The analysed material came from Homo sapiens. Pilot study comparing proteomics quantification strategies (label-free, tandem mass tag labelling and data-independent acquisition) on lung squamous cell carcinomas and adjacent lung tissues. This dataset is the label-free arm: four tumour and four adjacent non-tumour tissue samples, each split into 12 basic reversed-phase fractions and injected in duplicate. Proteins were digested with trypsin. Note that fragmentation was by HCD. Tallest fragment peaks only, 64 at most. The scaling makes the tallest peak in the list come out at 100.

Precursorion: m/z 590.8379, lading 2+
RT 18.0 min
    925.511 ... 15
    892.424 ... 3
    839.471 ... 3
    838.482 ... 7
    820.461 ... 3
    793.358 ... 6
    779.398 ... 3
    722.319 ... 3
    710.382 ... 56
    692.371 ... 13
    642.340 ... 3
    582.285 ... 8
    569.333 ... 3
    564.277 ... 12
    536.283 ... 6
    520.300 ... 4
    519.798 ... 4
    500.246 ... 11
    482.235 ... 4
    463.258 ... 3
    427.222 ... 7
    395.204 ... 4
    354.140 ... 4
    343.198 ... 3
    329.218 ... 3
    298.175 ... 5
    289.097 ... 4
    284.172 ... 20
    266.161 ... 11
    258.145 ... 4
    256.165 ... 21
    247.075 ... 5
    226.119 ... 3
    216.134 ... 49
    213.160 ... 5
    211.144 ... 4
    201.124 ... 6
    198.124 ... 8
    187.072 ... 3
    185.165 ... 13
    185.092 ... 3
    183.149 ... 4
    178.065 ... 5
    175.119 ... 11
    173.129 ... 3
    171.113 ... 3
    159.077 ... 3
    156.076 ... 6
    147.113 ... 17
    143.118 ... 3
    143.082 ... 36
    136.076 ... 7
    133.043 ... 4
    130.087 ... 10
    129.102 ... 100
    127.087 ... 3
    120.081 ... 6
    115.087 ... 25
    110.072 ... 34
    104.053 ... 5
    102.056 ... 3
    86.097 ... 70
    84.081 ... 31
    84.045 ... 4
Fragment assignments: y(1) (147.11); y(2) (284.17); y(4) (500.25); y(6) (710.38); y(7) (838.48); y(8) (925.51); y(8) 2+ (463.26); y(9) 2+ (519.80); b(1) (143.08); b(2) (256.17); b(3) (343.20); y(1)-H2O (129.10); y(1)-NH3 (130.09); y(2)-H2O (266.16); y(3)-H2O (395.20); y(4)-H2O (482.24); y(6)-H2O (692.37); y(7)-H2O (820.46); a(1) (115.09); IS-CO internal (173.13); PI-CO internal (183.15); SK-H2O internal (198.12); IS internal (201.12); PI internal (211.14); SK internal (216.13); PIS internal (298.18); ISK internal (329.22); SEH internal (354.14); PISE internal (427.22); PISEH internal (564.28); Imm-E-H2O (84.05); Imm-K-NH3 (84.08); Imm-L/I (86.10); Imm-E (102.06); Imm-H (110.07); y(9) 2+ 13C (520.30)
Peptide matches:
1. (+43.01)-VISKPISEHK [0.99]
Modifications: carbamylation on the N-terminus | Calculated mass: 1179.6612 Da | Error: +0.1 ppm | Explained intensity: 82% | Bonds covered: 7 of 9 | From protein: NAD-dependent malic enzyme, mitochondrial (ME2, P23368) | Measured neutral mass: 1179.661 Da